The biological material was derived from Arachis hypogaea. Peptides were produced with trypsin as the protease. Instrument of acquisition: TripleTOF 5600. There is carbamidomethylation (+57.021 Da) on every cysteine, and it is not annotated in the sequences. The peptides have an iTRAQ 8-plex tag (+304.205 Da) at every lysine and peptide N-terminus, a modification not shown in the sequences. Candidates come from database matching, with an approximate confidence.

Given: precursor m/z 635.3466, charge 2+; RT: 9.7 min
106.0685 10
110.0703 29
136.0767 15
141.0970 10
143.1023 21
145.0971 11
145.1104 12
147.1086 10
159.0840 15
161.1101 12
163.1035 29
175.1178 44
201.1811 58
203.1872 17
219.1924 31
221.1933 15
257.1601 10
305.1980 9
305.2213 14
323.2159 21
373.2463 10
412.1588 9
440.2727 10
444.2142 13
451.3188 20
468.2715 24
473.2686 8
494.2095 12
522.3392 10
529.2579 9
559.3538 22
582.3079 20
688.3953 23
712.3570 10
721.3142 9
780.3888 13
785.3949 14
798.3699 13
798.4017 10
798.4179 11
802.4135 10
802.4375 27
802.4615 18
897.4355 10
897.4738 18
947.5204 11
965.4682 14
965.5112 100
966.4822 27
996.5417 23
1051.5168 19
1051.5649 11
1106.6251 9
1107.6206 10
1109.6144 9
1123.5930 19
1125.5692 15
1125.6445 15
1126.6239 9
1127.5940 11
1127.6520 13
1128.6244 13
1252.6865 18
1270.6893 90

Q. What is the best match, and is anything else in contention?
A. YNESVVVR, near certain

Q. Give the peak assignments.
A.
imm. Y 136.0767
y_1 175.1178
y_2-17 257.1601
a_1 440.2727
b_1 468.2715
y_5 559.3538
b_2 582.3079
y_6 688.3953
b_4-18 780.3888
b_4 798.4017
y_7 802.4375
b_5 897.4738
b_6 996.5417

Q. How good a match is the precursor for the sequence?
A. We calculate m/z 635.3589, so the error is -19.3 ppm.